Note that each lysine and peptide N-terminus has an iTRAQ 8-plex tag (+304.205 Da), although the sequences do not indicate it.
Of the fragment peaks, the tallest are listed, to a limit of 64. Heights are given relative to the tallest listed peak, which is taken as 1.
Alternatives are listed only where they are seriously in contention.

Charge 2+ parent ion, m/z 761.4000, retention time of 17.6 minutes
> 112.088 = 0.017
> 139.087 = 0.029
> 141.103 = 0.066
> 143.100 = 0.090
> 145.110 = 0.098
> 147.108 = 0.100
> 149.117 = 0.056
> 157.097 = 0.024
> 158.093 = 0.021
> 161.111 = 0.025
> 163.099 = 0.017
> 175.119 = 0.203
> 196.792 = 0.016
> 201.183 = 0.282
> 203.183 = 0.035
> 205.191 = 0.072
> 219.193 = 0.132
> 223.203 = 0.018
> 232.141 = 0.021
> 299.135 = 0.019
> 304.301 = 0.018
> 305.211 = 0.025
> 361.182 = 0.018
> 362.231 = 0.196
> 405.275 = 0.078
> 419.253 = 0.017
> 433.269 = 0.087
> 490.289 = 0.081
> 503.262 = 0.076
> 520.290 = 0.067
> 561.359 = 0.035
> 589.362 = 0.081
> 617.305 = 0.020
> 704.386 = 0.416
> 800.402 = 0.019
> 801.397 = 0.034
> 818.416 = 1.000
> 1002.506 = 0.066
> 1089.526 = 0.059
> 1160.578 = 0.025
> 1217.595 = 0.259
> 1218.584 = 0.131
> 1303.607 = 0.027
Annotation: 175.119 = y1 | 520.290 = y4 | 361.182 = y6^2 | 818.416 = y7 | 1089.526 = y10 | 1160.578 = y11 | 362.231 = b1 | 433.269 = b2 | 490.289 = b3 | 589.362 = b4 | 704.386 = b5 | 1002.506 = b8 | 158.093 = y1-NH3 | 503.262 = y4-NH3 | 617.305 = y5-NH3 | 800.402 = y7-H2O | 801.397 = y7-NH3 | 405.275 = a2 | 157.097 = internal GV | 299.135 = internal PSN | 112.088 = R-NH3 immonium | 305.211 = cleaved tag
Ranking:
1. GAGVDPSNPTFR	0.99
Formula: C59[13C]7H104N19[15N]O21
Precursor error: -2.3 ppm
Explained intensity: 63%
Bond coverage: 8 of 11
Taxon: Acanthochromis polyacanthus
Precursor neutral mass: 1520.785 Da
Order not shown by the fragments: S7-N8, P9-F11

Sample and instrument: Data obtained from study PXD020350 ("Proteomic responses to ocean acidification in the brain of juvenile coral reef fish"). The sample derives from Acanthochromis polyacanthus. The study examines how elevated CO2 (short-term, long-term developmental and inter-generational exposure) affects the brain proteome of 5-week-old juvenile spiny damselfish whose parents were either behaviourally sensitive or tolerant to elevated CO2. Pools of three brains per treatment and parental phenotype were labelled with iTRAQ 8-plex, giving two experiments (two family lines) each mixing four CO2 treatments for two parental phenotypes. Sample details: material: whole brain; time: juvenile, 5 weeks old; extract: protein, tryptic peptides, SCX fractionated; mixed channels: control and elevated CO2 (short-term, long-term, inter-generational) for sensitive and tolerant parental phenotypes. Protease for the digest: trypsin. Spectra were acquired on Q Exactive HF.